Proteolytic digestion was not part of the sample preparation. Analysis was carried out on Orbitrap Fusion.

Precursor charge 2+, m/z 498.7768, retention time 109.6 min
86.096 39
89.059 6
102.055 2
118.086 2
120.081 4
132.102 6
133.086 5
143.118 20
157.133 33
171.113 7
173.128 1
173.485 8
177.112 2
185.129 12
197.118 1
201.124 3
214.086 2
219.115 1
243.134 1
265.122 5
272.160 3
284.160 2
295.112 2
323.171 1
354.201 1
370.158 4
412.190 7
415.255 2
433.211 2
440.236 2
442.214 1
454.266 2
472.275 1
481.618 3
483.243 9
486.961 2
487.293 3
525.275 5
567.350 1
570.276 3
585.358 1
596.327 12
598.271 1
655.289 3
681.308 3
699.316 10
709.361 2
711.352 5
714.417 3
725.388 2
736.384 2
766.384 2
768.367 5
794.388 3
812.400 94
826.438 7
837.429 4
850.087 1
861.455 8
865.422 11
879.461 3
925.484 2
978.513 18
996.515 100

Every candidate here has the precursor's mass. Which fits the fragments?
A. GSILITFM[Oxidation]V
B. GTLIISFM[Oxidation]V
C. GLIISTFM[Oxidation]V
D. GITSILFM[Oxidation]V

Option D, GITSILFM[Oxidation]V.

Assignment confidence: firm, 99%
Annotated peaks: 118.086 y1+; 265.122 y2+; 412.190 y3+; 525.275 y4+; 725.388 y6+; 826.438 y7+; 171.113 b2+; 272.160 b3+; 472.275 b5+; 585.358 b6+; 879.461 b8+; 201.124 y2-CH4SO+; 454.266 b5-H2O+; 567.350 b6-H2O+; 714.417 b7-H2O+; 861.455 b8-H2O+; 143.118 a2+; 415.255 ITSI internal; 86.096 Imm-L/I; 120.081 Imm-F